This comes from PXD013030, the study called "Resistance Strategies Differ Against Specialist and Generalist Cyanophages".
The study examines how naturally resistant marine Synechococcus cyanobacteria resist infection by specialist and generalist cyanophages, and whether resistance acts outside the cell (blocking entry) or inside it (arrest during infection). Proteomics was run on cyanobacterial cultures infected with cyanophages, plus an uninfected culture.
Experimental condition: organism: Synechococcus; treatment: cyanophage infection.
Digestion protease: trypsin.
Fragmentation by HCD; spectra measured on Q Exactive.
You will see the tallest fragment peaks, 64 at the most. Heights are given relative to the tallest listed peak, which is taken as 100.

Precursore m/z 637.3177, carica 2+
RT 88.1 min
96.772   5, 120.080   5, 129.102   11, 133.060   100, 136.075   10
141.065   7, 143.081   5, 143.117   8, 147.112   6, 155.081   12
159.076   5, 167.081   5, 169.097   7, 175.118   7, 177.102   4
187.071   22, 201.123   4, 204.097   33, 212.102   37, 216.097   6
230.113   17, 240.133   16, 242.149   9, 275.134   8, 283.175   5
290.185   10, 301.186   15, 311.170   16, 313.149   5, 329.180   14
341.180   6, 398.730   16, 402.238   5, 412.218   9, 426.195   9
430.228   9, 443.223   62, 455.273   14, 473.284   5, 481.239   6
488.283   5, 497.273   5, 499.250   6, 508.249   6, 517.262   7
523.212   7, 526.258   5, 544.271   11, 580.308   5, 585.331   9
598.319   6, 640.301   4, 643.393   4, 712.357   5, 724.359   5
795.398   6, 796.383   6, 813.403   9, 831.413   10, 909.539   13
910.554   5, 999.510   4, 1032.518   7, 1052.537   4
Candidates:
- GTAVTSVNTPAAAN (prob. 99%)
Modifications: none; Formula: C52H88N16O21; Cleavages seen: 10 of 13; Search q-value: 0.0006; Measured neutral mass: 1272.621 Da; Residues whose order the peaks leave open: G1-T2, V7-N8, P10-A11
Fragment assignments: 133.060 y1+ | 443.223 y5+ | 212.102 b3-H2O+ | 204.097 y2+ | 187.071 y2-NH3+ | 230.113 b3+ | 311.170 b4-H2O+ | 240.133 int. PAA | 301.186 a4+ | 329.180 b4+ | 544.271 y6+ | 831.413 b9+ | 813.403 b9-H2O+ | 426.195 y5-NH3+ | 412.218 b5-H2O+ | 430.228 b5+ | 275.134 y3+ | 169.097 int. PA | 141.065 b2-H2O+ | 517.262 b6+ | 598.319 b7-H2O+ | 499.250 b6-H2O+ | 216.097 int. NT | 341.180 int. TPAA | 159.076 b2+ | 712.357 b8-H2O+ | 143.081 int. AA | 526.258 y6-H2O+ | 313.149 int. NTP | 999.510 b11+ | 1052.537 b12-H2O+ | 640.301 y7-H2O+ | 201.123 int. VT